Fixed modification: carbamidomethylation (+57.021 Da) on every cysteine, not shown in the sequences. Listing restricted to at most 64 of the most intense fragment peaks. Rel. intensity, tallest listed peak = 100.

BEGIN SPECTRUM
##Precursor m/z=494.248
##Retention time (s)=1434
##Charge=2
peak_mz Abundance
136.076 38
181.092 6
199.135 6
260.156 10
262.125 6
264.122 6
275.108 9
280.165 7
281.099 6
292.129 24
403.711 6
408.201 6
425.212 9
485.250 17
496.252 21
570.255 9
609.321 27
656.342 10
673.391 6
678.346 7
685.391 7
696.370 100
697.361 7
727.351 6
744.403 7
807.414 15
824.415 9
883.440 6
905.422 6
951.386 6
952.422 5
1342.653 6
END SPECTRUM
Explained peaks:
Imm-Y: 136.076
b2-17: 275.108
b2: 292.129
y7-18^2: 403.711
y3: 425.212
precursor-18^2: 485.250
y4: 496.252
y6-18: 678.346
y6: 696.370
y7-17: 807.414
y7: 824.415
Putative peptide: YQSLAYSR [near certain, 99%]
Modified residues: none | Chemical formula: C44H66N12O14 | Calculated monoisotopic mass: 986.4821 Da | Bond coverage: 4 of 7 | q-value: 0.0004 | Protein match: Alanine--glyoxylate aminotransferase 2, mitochondrial (Agxt2, Q3UEG6) | Residues: 57-64 | Species: Mus musculus | Residues whose order the peaks leave open: S3-L4, Y6-R8

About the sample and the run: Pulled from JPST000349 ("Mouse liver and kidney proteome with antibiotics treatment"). Sample source (organism): Mus musculus. The digestion used trypsin. Mass spectrometer: TripleTOF 5600.